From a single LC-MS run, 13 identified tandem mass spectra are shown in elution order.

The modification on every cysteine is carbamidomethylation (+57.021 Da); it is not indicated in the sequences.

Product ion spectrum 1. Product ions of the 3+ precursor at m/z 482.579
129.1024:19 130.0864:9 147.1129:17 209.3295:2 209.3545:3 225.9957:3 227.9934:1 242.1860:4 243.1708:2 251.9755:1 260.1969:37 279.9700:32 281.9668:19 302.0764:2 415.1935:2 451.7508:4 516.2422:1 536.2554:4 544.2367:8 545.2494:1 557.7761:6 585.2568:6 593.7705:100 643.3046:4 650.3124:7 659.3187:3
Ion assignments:
129.10: y1-18
130.09: y1-17
147.11: y1
242.19: y2-18
243.17: y2-17
260.20: y2
415.19: b3
451.75: y7^2
516.24: a4
536.26: b8^2
544.24: b4
585.26: b9-17^2
593.77: b9^2
650.31: b10^2
Rank 1: REEELREEDLK
Est. probability: 99%
Competing matches: n/a
Backbone bonds with an ion: 5 of 10
Neutral mass: 1444.715 Da

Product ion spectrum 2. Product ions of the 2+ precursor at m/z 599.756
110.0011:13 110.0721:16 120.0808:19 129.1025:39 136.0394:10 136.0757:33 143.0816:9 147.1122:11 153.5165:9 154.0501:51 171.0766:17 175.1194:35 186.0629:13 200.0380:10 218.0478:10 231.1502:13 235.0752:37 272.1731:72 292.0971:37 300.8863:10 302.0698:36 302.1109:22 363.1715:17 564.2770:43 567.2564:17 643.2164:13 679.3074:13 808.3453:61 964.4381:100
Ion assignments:
136.08: Imm-Y
171.08: b2-64
175.12: y1
235.08: b2
272.17: y2
292.10: b3
564.28: y4
679.31: y5
808.35: y6
964.44: y8
Rank 1: SM(+15.99)GVEDYEPR
Est. probability: 99%
Competing matches: n/a
Backbone bonds with an ion: 7 of 9
Neutral mass: 1197.497 Da

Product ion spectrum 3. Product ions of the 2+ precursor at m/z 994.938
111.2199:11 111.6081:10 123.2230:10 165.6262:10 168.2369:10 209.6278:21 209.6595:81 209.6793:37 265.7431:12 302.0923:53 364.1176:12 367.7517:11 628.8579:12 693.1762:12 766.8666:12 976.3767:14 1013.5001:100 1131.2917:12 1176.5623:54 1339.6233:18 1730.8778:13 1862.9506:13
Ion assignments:
364.12: b3
976.38: b8
1013.50: y9
1176.56: y10
1339.62: y11
Rank 1: SM(+15.99)ESAQYYPENDLAQAR
Est. probability: 90%
Competing matches: n/a
Backbone bonds with an ion: 4 of 16
Neutral mass: 1987.861 Da

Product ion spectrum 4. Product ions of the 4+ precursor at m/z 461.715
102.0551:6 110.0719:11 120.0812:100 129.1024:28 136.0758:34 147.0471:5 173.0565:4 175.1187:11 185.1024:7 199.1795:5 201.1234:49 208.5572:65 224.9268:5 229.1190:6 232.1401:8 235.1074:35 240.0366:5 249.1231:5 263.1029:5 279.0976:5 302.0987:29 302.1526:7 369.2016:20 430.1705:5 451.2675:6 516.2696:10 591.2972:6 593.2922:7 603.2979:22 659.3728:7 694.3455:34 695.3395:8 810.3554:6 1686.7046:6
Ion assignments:
102.06: Imm-E
110.07: Imm-H
120.08: Imm-F
136.08: Imm-Y
175.12: y1
185.10: y3^2
232.14: y2
235.11: int SF
263.10: int DF
302.15: y5^2
369.20: y3
430.17: b4-18
516.27: y4
603.30: y5
Rank 1: QDFGPEKEFYSFHGR
Est. probability: 90%
Competing matches: n/a
Backbone bonds with an ion: 5 of 14
Neutral mass: 1842.831 Da

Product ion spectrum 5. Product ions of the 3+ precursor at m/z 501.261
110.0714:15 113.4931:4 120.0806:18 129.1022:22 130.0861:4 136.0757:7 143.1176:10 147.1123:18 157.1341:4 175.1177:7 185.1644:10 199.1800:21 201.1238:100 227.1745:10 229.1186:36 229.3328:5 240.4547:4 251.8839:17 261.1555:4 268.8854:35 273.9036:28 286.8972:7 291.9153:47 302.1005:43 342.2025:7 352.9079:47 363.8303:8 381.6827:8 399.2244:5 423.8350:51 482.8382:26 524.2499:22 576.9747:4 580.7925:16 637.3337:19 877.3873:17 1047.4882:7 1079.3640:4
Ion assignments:
129.10: y1-18
130.09: y1-17
147.11: y1
201.12: a2
229.12: b2
261.16: y2
342.20: b3
381.68: y6^2
399.22: int LGID
524.25: y9^2
580.79: y10^2
637.33: y11^2
877.39: y7
1047.49: y9
Rank 1: DLLLGIDEKDENK
Est. probability: 99%
Competing matches: n/a
Backbone bonds with an ion: 7 of 12
Neutral mass: 1500.761 Da

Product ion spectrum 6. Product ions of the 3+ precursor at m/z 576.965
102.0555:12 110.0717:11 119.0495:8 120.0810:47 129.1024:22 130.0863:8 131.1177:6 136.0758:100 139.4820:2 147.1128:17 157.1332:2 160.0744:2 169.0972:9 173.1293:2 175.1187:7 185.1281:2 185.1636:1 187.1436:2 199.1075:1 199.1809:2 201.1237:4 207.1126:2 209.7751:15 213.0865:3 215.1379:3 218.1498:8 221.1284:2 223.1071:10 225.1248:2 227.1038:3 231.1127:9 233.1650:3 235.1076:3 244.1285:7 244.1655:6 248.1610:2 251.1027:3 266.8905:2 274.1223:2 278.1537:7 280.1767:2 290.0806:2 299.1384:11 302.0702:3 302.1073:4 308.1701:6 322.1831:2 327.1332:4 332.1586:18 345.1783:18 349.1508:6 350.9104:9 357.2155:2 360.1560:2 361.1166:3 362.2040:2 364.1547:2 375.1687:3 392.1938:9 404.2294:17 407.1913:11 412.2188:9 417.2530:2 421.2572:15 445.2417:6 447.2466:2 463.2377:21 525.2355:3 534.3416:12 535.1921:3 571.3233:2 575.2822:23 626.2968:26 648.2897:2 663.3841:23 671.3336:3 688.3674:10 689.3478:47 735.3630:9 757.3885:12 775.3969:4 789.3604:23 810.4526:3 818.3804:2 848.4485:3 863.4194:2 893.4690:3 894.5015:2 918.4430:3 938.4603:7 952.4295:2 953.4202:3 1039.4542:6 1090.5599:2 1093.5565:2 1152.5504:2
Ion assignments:
102.06: Imm-E
110.07: Imm-H
120.08: Imm-F
129.10: y1-18
130.09: y1-17
147.11: y1
248.16: y2
280.18: a3
308.17: b3
345.18: y6^2
362.20: y3
421.26: b4
445.24: y4-18
447.25: b8-18^2
534.34: b5
663.38: b6
671.33: y6-18
689.35: y6
810.45: b7
Rank 1: HGIIIEFTEPETNTK
Est. probability: 99%
Competing matches: n/a
Backbone bonds with an ion: 9 of 14
Neutral mass: 1727.873 Da

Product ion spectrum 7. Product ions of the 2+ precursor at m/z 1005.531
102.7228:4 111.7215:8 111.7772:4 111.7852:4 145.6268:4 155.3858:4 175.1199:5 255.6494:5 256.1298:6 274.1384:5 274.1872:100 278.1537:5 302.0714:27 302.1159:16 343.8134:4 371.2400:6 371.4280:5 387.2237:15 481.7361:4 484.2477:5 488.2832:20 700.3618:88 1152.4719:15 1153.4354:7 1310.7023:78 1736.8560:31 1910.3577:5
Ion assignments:
175.12: y1
274.19: y2
371.24: b3
488.28: y4
700.36: y6
1310.70: b12
1736.86: b16
Rank 1: TIRPGLVELSEDPDVDVR
Est. probability: 90%
Competing matches: n/a
Backbone bonds with an ion: 5 of 17
Neutral mass: 2009.047 Da

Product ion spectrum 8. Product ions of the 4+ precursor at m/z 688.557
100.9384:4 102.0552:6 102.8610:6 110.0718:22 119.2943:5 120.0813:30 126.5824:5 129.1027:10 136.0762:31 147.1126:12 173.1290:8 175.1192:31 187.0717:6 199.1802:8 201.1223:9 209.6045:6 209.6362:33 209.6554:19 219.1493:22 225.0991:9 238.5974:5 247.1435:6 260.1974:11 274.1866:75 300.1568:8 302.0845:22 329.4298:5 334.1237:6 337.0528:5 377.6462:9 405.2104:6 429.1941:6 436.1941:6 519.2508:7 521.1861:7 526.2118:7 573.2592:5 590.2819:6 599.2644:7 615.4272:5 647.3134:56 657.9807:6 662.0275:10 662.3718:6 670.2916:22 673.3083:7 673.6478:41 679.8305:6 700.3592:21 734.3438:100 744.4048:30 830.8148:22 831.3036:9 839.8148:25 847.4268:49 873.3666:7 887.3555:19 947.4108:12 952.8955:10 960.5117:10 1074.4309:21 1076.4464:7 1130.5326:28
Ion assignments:
102.06: Imm-E
110.07: Imm-H
120.08: Imm-F
173.13: int SI-28
175.12: y1
201.12: int SI
219.15: int FV-28
247.14: int FV
405.21: y3
519.25: y4
573.26: y5-17
647.31: y6
734.34: y7
830.81: b14-18^2
831.30: b14-17^2
839.81: b14^2
847.43: y8
887.36: b15-18^2
952.90: b16^2
960.51: y9
1074.43: b8
Rank 1: MHFHDCFVQGCDGSILISGANTER
Est. probability: 90%
Competing matches: n/a
Backbone bonds with an ion: 9 of 23
Neutral mass: 2750.199 Da

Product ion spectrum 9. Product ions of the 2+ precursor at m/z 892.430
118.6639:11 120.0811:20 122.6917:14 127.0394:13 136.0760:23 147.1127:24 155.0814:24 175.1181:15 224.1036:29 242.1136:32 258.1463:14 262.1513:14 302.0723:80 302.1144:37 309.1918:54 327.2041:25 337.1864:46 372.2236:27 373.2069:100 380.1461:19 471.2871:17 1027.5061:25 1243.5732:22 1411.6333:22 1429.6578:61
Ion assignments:
120.08: Imm-F
136.08: Imm-Y
147.11: y1
155.08: b2
224.10: b3-18
242.11: b3
258.15: y2-18
302.11: int WD
337.19: b4-18
373.21: y3
1027.51: y8
1243.57: y10
1411.63: b12
1429.66: y11
Rank 1: GPSIWDTFSEKYPEK
Est. probability: 99%
Competing matches: n/a
Backbone bonds with an ion: 7 of 14
Neutral mass: 1782.845 Da

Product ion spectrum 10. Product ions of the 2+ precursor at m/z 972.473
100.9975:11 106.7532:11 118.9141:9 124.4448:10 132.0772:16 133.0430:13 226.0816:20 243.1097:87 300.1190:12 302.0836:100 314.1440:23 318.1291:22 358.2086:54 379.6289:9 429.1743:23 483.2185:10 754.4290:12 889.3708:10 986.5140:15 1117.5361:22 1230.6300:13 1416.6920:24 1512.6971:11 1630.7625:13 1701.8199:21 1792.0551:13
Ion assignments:
226.08: b2-17
243.11: b2
314.14: b3
358.21: y3
429.17: b4
986.51: y9
1117.54: y10
1230.63: y11
1416.69: y13
1630.76: y15
1701.82: y16
Rank 1: NQADVDALMLELDGTPNK
Est. probability: 90%
Competing matches: n/a
Backbone bonds with an ion: 8 of 17
Neutral mass: 1942.931 Da

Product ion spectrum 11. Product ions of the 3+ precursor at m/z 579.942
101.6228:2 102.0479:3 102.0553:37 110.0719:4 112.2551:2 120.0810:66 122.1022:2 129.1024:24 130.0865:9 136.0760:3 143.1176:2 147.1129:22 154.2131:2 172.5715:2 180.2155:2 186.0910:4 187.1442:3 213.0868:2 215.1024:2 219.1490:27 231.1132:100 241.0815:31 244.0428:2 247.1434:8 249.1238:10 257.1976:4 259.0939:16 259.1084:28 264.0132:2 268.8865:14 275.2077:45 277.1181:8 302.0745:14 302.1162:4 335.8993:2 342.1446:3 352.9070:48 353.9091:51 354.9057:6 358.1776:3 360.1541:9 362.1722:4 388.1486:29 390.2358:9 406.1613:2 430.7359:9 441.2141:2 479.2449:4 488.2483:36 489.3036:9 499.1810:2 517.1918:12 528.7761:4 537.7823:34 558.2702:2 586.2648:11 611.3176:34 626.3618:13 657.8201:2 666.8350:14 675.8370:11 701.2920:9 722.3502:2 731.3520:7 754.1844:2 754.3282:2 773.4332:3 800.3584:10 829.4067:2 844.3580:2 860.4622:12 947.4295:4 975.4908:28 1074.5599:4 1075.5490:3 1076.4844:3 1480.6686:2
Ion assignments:
102.06: Imm-E
110.07: Imm-H
120.08: Imm-F
129.10: y1-18
130.09: y1-17
147.11: y1
215.10: int VD
219.15: int FV-28
231.11: a2
241.08: int EE-18
247.14: int FV
249.12: int FE-28
257.20: y2-18
259.09: int EE
259.11: b2
275.21: y2
277.12: int FE
360.15: a3
362.17: int FVD
388.15: b3
390.24: y3
406.16: int FEE
430.74: y7^2
479.24: y8-18^2
488.25: y8^2
489.30: y4
499.18: b4-18
517.19: b4
528.78: y9-18^2
537.78: y9^2
611.32: y10^2
626.36: y5
666.84: y11-18^2
675.84: y11^2
731.35: y12-18^2
773.43: y6
860.46: y7
975.49: y8
1074.56: y9
Rank 1: (-17.03)-QFEEFVDSFHVDKK
Est. probability: 99%
Competing matches: n/a
Backbone bonds with an ion: 12 of 13
Neutral mass: 1736.804 Da

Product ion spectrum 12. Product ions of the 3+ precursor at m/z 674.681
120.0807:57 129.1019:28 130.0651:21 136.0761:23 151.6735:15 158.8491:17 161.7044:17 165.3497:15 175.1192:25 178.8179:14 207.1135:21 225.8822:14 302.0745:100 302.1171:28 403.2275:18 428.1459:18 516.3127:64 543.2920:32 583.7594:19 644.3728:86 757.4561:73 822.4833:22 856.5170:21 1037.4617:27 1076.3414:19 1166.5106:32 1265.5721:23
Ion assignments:
120.08: Imm-F
175.12: y1
207.11: a2
403.23: y3
516.31: y4
583.76: b10^2
644.37: y5
757.46: y6
856.52: y7
1037.46: b9
1166.51: b10
1265.57: b11
Rank 1: SFDRPFTADEVLQLLDR
Est. probability: 90%
Competing matches: n/a
Backbone bonds with an ion: 7 of 16
Neutral mass: 2021.021 Da

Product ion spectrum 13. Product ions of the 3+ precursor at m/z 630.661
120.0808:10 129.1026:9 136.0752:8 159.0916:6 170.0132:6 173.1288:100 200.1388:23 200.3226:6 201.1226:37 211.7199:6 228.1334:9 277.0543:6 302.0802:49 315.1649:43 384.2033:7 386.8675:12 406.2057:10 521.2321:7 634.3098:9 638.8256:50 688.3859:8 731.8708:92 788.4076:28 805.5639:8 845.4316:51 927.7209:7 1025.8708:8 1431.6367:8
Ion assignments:
159.09: Imm-W
173.13: a2
200.14: int LN-28
201.12: b2
228.13: int LN
315.16: b3
638.83: y11^2
731.87: y12^2
788.41: y13^2
845.43: y14^2
Rank 1: SLNLWSLISDVDESRR
Est. probability: 90%
Competing matches: n/a
Backbone bonds with an ion: 4 of 15
Neutral mass: 1888.961 Da

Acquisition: Taxon: Arabidopsis thaliana. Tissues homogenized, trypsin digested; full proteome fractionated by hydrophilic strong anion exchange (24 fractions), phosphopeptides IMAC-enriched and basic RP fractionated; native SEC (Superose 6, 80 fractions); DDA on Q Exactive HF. The sample: strain: Columbia-0; genotype: wild type. The digesting enzyme was trypsin. The instrument was Q Exactive HF, and the fragmentation method was HCD.